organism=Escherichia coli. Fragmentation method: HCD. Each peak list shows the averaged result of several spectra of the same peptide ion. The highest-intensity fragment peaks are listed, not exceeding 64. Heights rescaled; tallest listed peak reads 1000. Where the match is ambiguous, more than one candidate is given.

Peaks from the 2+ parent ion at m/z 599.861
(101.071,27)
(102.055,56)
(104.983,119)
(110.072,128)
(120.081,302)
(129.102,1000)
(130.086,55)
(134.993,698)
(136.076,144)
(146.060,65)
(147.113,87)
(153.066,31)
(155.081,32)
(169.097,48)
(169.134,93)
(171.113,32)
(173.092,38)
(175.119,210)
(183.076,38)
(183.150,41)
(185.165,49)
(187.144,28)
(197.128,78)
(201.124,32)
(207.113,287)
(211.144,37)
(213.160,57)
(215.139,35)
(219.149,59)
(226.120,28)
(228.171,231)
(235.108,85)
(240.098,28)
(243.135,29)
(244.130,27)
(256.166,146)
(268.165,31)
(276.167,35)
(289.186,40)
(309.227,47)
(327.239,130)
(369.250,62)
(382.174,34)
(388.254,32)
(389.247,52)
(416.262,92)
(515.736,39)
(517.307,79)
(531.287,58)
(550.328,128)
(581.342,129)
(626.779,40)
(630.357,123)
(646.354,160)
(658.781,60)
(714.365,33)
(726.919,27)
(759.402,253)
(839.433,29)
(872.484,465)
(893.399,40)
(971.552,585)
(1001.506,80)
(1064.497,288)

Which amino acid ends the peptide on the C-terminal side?
R = arginine.

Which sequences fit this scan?
VKVLEVDLQR
Reliability: confident, 99%

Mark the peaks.
Q immonium	101.071
E immonium	102.055
y1	175.119
b2-NH3	211.144
b2	228.171
b3-H2O	309.227
b3	327.239
y3	416.262
y4	531.287
y9++	550.328
y5	630.357
y6	759.402
y7	872.484
y8	971.552

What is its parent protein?
Protein YhgF (yhgF, P46837), residues 703 to 712.

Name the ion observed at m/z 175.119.
It is y1 at m/z 175.119: the last residue (R), charge 1+.

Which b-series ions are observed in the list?
b2 and b3.

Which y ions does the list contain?
y1, y3, y4, y5, y6, y7, y8 and y9.